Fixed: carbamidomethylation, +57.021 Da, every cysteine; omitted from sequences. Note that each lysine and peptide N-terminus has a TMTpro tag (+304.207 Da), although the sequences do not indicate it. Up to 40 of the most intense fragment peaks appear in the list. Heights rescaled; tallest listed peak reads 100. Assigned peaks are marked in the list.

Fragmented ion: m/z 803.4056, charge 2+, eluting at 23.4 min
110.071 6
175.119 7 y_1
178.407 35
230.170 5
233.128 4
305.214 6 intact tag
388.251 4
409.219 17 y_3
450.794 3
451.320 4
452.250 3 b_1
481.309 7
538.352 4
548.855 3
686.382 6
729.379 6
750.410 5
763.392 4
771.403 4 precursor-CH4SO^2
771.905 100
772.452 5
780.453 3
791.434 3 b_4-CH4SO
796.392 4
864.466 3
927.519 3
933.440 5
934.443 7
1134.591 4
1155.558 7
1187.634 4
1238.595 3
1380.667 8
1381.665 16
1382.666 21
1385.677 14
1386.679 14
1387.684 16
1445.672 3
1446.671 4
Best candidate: M[Oxidation]FQQINDSFR
Probability: 40%

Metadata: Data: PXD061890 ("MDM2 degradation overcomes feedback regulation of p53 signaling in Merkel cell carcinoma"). In terms of species, the sample is from Homo sapiens. The enzyme used for digestion was trypsin. Acquisition details: instrument Orbitrap Fusion Lumos, fragmentation HCD.